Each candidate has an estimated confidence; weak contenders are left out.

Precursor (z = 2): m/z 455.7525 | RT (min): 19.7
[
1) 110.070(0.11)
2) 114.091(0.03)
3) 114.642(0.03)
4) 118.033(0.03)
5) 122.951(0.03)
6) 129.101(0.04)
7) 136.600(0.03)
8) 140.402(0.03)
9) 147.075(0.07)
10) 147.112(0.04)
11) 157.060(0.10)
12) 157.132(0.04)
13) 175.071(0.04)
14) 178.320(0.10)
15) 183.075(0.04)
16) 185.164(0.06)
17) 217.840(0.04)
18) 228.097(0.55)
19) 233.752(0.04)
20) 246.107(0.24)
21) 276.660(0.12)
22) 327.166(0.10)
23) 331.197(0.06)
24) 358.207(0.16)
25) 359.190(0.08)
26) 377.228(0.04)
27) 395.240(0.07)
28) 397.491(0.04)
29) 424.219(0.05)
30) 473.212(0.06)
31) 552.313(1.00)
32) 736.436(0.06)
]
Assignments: y1 +K (147.112), y3 +PN (358.207), y5 +PP (552.313), y5²⁺ (276.660), y7 +AL (736.436), b2 +SS (175.071), b3 +A (246.107), b4 +L (359.190), y1-H2O (129.101), b2-H2O (157.060), b3-H2O (228.097), a2 (147.075), a4 (331.197)
Potential peptides:
* SSALPPPNK: very high, 99%
Mass error: -1.7 ppm | Explained intensity: 72% | Backbone bonds with an ion: 5 of 8 | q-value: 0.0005 | Neutral mass: 909.490 Da | Order not fixed by the main ion series: P7-N8

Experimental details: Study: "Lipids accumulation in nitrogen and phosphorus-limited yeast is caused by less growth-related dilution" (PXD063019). Organisms in this study: Yarrowia lipolytica and Rhodotorula toruloides. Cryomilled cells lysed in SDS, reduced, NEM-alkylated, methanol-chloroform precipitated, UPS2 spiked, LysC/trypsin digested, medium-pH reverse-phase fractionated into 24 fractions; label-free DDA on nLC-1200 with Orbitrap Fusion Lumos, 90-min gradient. Sample conditions: strain: IFO0880; material: cells; method: label-free data-dependent acquisition, Orbitrap Fusion Lumos. Proteins were digested with trypsin. Spectra were acquired by HCD fragmentation.